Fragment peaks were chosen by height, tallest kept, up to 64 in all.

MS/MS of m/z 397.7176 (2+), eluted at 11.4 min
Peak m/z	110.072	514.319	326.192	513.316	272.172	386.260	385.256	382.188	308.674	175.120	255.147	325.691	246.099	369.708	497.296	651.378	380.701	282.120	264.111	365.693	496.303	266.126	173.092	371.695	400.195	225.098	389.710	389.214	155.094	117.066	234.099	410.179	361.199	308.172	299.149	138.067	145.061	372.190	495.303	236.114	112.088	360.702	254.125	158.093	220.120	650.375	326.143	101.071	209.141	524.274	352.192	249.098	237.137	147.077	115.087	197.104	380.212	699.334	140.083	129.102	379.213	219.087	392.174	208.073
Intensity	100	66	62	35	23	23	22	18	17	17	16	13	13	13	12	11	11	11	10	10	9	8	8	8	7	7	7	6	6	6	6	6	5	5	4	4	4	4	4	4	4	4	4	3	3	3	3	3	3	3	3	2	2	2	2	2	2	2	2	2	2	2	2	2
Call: GSHQLPR (very strong)
Modified residues: none | Molecular formula: C33H55N13O10 | Calculated monoisotopic mass: 793.4195 Da | Precursor mass error: +1.5 ppm | Share of listed intensity explained: 47% | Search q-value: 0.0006 | Species: Homo sapiens | Observed mass: 793.421 Da | Residues whose order the peaks leave open: G1-S2
Annotated peaks: y1 at 175.120; y2 at 272.172; y3 at 385.256; y4 at 513.316; y5 at 650.375; y5^2 at 325.691; b2 at 145.061; b3 at 282.120; b4 at 410.179; y1-NH3 at 158.093; y2-NH3 at 255.147; y4-H2O at 495.303; b3-H2O at 264.111; a2 at 117.066; a3 at 254.125; a4 at 382.188; internal SH-CO at 197.104; internal SH at 225.098; internal HQ at 266.126; Imm-Q at 101.071; Imm-H at 110.072; Imm-R-NH3 at 112.088

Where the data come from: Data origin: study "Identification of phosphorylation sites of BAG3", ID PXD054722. Sample origin: Homo sapiens. The sample: strain: HEK293; material: cells; genotype: BAG3-FLAG + CaMKIIδ(D-S)-Myc overexpression; extract: anti-FLAG immunoprecipitate, BAG3 gel band, trypsin digest. Proteins were subjected to digestion with trypsin. MS2 spectra: HCD, acquired on Q Exactive.